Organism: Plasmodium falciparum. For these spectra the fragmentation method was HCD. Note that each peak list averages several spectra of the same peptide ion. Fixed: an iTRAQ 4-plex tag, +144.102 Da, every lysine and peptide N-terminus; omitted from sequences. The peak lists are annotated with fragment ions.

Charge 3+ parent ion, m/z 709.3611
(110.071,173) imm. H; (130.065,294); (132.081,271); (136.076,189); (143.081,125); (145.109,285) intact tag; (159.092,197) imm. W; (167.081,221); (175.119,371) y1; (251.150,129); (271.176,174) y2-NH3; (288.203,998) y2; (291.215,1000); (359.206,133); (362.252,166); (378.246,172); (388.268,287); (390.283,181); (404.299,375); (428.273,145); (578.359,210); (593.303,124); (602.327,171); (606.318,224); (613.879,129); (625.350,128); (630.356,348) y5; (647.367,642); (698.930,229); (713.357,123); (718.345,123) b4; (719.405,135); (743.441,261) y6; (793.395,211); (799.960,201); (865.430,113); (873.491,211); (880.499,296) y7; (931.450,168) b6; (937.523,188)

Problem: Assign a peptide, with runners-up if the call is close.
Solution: WWNSVNWEHLNLDLR, 99%

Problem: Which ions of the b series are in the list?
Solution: b4 and b6.

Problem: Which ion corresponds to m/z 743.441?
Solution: Peak at m/z 743.441, assigned y6: the last 6 residues (LNLDLR), charge 1+.

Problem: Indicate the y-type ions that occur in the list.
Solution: y1, y2, y5, y6 and y7.